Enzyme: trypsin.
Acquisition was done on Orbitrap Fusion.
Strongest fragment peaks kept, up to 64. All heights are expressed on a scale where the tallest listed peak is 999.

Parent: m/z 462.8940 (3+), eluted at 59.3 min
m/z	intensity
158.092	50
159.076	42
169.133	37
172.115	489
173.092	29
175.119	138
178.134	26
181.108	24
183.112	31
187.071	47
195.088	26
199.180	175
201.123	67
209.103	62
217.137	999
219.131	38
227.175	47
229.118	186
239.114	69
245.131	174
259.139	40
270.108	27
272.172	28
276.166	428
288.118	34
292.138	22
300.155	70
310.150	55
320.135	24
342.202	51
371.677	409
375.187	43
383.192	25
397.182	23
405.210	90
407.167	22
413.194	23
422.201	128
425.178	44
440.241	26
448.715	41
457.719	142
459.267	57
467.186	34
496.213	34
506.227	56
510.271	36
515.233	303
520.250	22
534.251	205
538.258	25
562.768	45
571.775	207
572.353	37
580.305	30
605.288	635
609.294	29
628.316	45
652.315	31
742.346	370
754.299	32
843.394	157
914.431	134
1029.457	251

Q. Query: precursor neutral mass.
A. Multiplying (m/z − 1.00728) by 3 gives a neutral mass of 1385.660 Da.

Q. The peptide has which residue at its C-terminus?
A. Arginine, i.e. R.

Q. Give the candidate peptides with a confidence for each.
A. MLIDATHAEETR, probability 0.99

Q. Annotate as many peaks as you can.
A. {"158.092": "y1-NH3", "159.076": "int. DA-CO", "173.092": "int. AT", "175.119": "y1", "181.108": "int. HA-CO", "187.071": "int. DA", "199.180": "int. LI-CO", "201.123": "int. ID-CO", "209.103": "int. HA", "217.137": "a2", "227.175": "int. LI", "229.118": "int. ID", "239.114": "int. TH", "245.131": "b2", "259.139": "y2-NH3", "270.108": "int. DAT-H2O", "276.166": "y2", "288.118": "int. DAT", "292.138": "int. ATH-H2O", "300.155": "int. IDA", "310.150": "int. ATH", "342.202": "int. LID", "371.677": "y6 2+", "405.210": "y3", "413.194": "y7-H2O 2+", "422.201": "y7 2+", "425.178": "int. DATH", "448.715": "y8-H2O 2+", "457.719": "y8 2+", "467.186": "int. HAEE", "506.227": "y9-H2O 2+", "515.233": "y9 2+", "534.251": "y4", "562.768": "y10-H2O 2+", "571.775": "y10 2+", "605.288": "y5", "628.316": "y11 2+", "742.346": "y6", "843.394": "y7", "914.431": "y8", "1029.457": "y9"}

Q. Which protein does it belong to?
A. Ribonuclease E (rne, Q5LS75, Ruegeria pomeroyi), residues 5 to 16.

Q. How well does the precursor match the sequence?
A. Error -0.5 ppm vs. calculated m/z 462.8942.

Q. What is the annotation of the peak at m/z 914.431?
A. m/z 914.431: y8, the last 8 residues (ATHAEETR), charge 1+.